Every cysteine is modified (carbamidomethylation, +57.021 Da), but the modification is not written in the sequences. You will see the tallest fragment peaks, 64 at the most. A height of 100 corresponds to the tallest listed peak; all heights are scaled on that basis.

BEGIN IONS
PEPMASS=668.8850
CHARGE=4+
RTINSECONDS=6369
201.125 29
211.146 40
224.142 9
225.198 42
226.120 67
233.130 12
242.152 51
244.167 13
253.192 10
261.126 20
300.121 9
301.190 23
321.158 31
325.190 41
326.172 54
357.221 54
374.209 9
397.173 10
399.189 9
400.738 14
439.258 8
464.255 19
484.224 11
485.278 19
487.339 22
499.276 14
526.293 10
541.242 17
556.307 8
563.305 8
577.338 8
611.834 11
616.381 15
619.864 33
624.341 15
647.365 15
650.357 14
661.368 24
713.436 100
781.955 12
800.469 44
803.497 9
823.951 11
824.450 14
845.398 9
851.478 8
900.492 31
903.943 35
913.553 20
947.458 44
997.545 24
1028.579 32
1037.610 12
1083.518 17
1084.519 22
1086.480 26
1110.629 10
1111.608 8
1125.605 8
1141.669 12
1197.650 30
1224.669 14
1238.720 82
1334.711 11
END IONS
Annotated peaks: y4 (487.339), y5 (616.381), y6 (713.436), y6²⁺ (357.221), y7 (800.469), y7²⁺ (400.738), y8 (913.553), y9 (1028.579), y10 (1141.669), y11 (1238.720), y11²⁺ (619.864), y14²⁺ (781.955), b2 (211.146), b9 (997.545), b9²⁺ (499.276), b10 (1110.629), internal PSD (300.121), internal PQV (325.190), internal PLD (326.172), internal PYI (374.209), internal PPSD (397.173), internal PSDV (399.189), internal PLDL (439.258), internal PLDLS (526.293), internal PPSDVK (624.341), internal PQVPLD (650.357)
Top candidate: IPPSDVKPYIPQVPLDLSPEAIKR
Confidence in the match: high, 90%
Also possible: nothing close
Elemental formula: C124H202N30O35
Theoretical neutral mass: 2671.4949 Da
Intensity explained: 48%
Backbone bonds with an ion: 11 of 23
Protein match: Pyruvate carboxylase (A0A8R1WHX8)
Species: Bombyx mori
Neutral mass: 2671.511 Da
Residues the ladder does not order: I1-P2, P3-Y9, P11-V13, A21-R24

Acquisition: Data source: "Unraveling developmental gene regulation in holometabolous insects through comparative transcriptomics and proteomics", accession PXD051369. In terms of species, the sample is from Bombyx mori. Digestion protease: trypsin. Instrument: Orbitrap Exploris 480 (fragmentation by HCD).